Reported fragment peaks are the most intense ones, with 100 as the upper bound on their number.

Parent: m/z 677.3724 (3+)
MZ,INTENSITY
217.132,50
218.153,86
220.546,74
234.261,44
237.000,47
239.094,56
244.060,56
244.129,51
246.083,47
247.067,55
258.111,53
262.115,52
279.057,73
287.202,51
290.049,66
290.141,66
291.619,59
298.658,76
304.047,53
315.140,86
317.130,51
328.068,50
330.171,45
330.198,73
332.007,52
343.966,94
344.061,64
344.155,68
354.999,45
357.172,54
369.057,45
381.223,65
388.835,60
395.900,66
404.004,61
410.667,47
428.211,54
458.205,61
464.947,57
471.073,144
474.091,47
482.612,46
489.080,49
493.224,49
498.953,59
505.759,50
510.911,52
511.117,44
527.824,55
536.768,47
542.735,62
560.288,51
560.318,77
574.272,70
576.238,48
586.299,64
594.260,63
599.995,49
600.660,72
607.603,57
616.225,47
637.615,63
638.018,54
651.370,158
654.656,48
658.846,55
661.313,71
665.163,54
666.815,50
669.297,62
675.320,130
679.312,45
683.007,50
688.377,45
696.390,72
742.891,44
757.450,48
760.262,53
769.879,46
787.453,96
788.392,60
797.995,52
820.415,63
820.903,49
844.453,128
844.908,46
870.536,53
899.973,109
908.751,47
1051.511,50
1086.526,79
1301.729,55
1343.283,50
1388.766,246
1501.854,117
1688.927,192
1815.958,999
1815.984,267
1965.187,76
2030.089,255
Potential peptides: {"TIQDALSSGSTPKELLEIK": 0.90}
Mods: none
Intensity explained: 27%
Backbone bonds with an ion: 5 of 18
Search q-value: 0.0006
From protein: Small ribosomal subunit protein uS17m (MRPS17, Q03246)
Protein positions: 130-148
Taxon: Saccharomyces cerevisiae
Neutral mass: 2029.095 Da
Residues whose order the peaks leave open: T1-I2, D4-A5, S8-K19
Peak assignments: int. IQDA (428.211); y12^2 (651.370); y16^2 (844.453); y17-NH3^2 (899.973); y12 (1301.729); y13 (1388.766); y14 (1501.854); y17 (1815.958); p (2030.089)

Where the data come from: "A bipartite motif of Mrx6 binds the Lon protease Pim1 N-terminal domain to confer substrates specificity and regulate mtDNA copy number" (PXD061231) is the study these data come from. The sample derives from Saccharomyces cerevisiae. Experimental condition: material: mitochondria. The digest was prepared with trypsin. Acquisition instrument: impact II. Multiply charged fragments may be listed at their singly charged m/z, since the data were charge-deconvoluted.